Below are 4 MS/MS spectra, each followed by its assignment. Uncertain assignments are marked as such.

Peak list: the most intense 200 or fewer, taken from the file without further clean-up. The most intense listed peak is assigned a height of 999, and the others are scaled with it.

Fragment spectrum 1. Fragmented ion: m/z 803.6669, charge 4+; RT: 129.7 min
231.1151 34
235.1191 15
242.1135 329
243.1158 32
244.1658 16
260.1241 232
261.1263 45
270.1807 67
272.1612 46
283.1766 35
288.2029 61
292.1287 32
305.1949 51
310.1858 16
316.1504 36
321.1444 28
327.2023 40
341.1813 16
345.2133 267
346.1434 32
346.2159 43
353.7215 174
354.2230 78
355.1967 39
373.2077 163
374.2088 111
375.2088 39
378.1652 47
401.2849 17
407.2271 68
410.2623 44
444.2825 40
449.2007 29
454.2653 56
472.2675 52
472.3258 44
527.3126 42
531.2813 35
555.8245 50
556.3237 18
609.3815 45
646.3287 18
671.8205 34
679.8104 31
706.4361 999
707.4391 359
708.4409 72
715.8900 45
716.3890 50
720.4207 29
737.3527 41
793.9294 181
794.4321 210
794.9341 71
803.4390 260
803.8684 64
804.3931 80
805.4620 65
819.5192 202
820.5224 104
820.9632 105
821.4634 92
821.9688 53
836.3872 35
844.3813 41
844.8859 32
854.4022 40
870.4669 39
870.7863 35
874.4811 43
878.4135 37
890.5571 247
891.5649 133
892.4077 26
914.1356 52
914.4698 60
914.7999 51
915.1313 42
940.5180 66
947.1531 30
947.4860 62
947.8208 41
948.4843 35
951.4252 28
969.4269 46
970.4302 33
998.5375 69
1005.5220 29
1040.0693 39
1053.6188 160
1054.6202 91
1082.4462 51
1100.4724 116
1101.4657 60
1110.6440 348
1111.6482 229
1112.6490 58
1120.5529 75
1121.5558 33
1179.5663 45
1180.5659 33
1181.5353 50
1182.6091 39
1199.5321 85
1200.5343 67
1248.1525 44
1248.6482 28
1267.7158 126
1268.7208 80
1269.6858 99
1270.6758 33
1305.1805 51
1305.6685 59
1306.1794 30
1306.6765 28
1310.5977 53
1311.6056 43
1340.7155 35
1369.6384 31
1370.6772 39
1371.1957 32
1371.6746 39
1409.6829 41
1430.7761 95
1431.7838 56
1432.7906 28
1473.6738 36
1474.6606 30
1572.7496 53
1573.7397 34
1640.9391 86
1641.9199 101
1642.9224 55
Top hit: TTGIVM[Oxidation]DSGDGVTHIVPIYEGYALPHAILR
Confidence in the match: fair, 75%
Other contenders: TTGIVMDSGDGVTH[Oxidation]IVPIYEGYALPHAILR (speculative, 10%); something unlisted (speculative, 15%)
These differ only in where the modification sits.
Protein: Beta-actin-like protein 2 (ACTBL2, Q562R1)
Species: Homo sapiens
Annotation under the best match:
internal PH: 235.1191
b3-H2O: 242.1135
b3-H2O iso1: 243.1158
b3: 260.1241
b3 iso1: 261.1263
internal GIV: 270.1807
internal TGI: 272.1612
y2: 288.2029
internal GYA: 292.1287
y5++: 305.1949
a4: 345.2133
a4 iso1: 346.2159
y6++: 353.7215
y6++ iso1: 354.2230
b4-H2O: 355.1967
b4: 373.2077
internal PIY: 374.2088
internal PIY iso1: 375.2088
y3: 401.2849
y7++: 410.2623
b5-H2O: 454.2653
y4: 472.3258
y9++: 527.3126
y10++: 555.8245
y10++ iso1: 556.3237
y5: 609.3815
y6: 706.4361
y6 iso1: 707.4391
y6 iso2: 708.4409
y7: 819.5192
y7 iso1: 820.5224
y8: 890.5571
y8 iso1: 891.5649
y25+++: 914.1356
y25+++ iso1: 914.4698
y25+++ iso2: 914.7999
y25+++ iso3: 915.1313
y26+++: 947.1531
y26+++ iso1: 947.4860
y26+++ iso2: 947.8208
y9: 1053.6188
y9 iso1: 1054.6202
y10: 1110.6440
y10 iso1: 1111.6482
y10 iso2: 1112.6490
b26++: 1370.6772

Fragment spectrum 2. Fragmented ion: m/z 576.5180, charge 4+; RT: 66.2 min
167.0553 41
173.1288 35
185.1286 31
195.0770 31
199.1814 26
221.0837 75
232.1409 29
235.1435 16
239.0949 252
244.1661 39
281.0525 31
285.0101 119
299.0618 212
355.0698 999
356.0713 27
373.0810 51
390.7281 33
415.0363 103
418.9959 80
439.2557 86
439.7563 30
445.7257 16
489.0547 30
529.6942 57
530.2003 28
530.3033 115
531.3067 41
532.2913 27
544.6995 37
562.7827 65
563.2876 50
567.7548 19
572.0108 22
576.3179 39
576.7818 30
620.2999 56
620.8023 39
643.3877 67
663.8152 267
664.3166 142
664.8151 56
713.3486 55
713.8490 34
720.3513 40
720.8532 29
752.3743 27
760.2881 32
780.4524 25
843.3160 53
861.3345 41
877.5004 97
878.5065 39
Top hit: QM[Oxidation]EKDETVSDC[Carbamidomethyl]SPHIANIGR
Confidence in the match: good, 90%
Other contenders: none
PTMs: oxidation on M2 and carbamidomethylation on C11
Theoretical neutral mass: 2302.0318 Da
Protein: F-actin-capping protein subunit beta (CAPZB, P47756)
Species: Homo sapiens
Annotation:
y2: 232.1409
y7++: 390.7281
y8++: 439.2557
y8++ iso1: 439.7563
y5: 530.3033
y5 iso1: 531.3067
y10++: 562.7827
y10++ iso1: 563.2876
precursor-H2O++++: 572.0108
y11++: 620.2999
y11++ iso1: 620.8023
y6: 643.3877
y12++: 663.8152
y12++ iso1: 664.3166
y12++ iso2: 664.8151
y13++: 713.3486
y13++ iso1: 713.8490
b6-NH3: 760.2881
y7: 780.4524
b7-NH3: 861.3345
y8: 877.5004
y8 iso1: 878.5065

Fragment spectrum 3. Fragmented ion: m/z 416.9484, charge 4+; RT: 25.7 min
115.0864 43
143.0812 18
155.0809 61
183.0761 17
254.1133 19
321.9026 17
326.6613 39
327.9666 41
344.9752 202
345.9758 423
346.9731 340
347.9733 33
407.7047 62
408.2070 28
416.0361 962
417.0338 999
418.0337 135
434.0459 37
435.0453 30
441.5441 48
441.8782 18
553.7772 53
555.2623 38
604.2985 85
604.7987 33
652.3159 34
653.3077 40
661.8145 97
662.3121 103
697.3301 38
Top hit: AAAEDVNVTFEDQQK
Confidence in the match: tentative, 60%
Other contenders: something unlisted (tentative, 40%)
Annotation:
a2: 115.0864
b2: 143.0812
y10++: 604.2985
y10++ iso1: 604.7987
y11-NH3++: 653.3077
y11++: 661.8145
y11++ iso1: 662.3121

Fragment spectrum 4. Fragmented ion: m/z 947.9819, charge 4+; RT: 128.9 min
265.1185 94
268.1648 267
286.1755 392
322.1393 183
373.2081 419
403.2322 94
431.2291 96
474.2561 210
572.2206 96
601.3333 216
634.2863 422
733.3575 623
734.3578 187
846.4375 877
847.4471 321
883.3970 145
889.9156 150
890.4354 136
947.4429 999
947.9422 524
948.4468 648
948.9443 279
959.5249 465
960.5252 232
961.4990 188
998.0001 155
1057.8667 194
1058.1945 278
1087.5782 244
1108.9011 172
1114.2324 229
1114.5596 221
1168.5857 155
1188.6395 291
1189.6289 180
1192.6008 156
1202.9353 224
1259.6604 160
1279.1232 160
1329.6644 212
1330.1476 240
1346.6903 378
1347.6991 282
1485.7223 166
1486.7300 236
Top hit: LATYGITVAELTGDHQLC[Carbamidomethyl]KEEISATQIIVC[Carbamidomethyl]TPEK
Confidence in the match: good, 90%
Other contenders: none
PTMs: carbamidomethylation on C18 and carbamidomethylation on C30
Theoretical neutral mass: 3787.9012 Da
Protein: U5 small nuclear ribonucleoprotein 200 kDa helicase (SNRNP200, O75643)
Species: Homo sapiens
Annotation:
internal TY: 265.1185
b3-H2O: 268.1648
b3: 286.1755
internal TYG: 322.1393
y3: 373.2081
b4-H2O: 431.2291
y4: 474.2561
b6-H2O: 601.3333
y5: 634.2863
y6: 733.3575
y6 iso1: 734.3578
y7: 846.4375
y7 iso1: 847.4471
y8: 959.5249
y8 iso1: 960.5252
y9: 1087.5782
y30+++: 1114.2324
y30+++ iso1: 1114.5596
y31+++: 1168.5857
y10: 1188.6395
y20++: 1192.6008
y11: 1259.6604
y12-NH3: 1329.6644
y12: 1346.6903
y12 iso1: 1347.6991
y26++: 1485.7223

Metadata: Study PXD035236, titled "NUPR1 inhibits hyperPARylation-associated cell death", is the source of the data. Derived from Homo sapiens. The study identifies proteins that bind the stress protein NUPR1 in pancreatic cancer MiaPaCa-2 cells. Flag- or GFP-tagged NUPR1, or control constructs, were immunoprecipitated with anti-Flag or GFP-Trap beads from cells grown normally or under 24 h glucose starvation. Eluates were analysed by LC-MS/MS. Protein cleavage by trypsin. Data were collected with HCD fragmentation on Q Exactive Plus.